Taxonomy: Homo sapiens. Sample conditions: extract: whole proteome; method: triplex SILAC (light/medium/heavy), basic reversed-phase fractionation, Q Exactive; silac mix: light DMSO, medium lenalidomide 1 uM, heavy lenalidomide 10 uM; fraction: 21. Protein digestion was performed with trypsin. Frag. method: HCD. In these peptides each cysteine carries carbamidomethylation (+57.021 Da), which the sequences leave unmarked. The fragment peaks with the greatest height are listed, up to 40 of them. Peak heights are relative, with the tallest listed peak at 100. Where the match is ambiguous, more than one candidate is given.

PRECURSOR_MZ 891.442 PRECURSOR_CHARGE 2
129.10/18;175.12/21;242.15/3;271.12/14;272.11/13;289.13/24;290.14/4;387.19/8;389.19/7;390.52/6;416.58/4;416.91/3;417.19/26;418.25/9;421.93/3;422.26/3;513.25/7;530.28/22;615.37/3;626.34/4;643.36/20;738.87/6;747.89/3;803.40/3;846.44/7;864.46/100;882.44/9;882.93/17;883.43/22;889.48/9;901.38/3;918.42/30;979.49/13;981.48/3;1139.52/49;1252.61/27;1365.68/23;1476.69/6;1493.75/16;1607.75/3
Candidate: CKQLICDPSYVKDR
P(correct): 0.99
PTMs: only the fixed ones
Elemental formula: C75H124N22O24S2
Explained intensity: 85%
Bonds covered: 8 of 13
Source protein: Rab GDP dissociation inhibitor beta (GDI2, P50395)
Location: 277-290
Organism: Homo sapiens
Stretches of unproven order: C1-K2, P8-V11, K12-D13
Ions assigned: 864.46 = y7; 1139.52 = y9; 918.42 = b7; 1252.61 = y10; 417.19 = b3; 289.13 = b2; 1365.68 = y11; 883.43 = prec-NH3^2+ 13C; 530.28 = b4; 175.12 = y1; 643.36 = b5; 882.93 = prec-NH3^2+; 1493.75 = y12; 271.12 = b2-H2O; 979.49 = y8; 272.11 = b2-NH3; 882.44 = prec-H2O^2+; 418.25 = y3; 513.25 = b4-NH3; 738.87 = y12-NH3^2+; 626.34 = b5-NH3; 242.15 = int. QL; 803.40 = b6; 615.37 = a5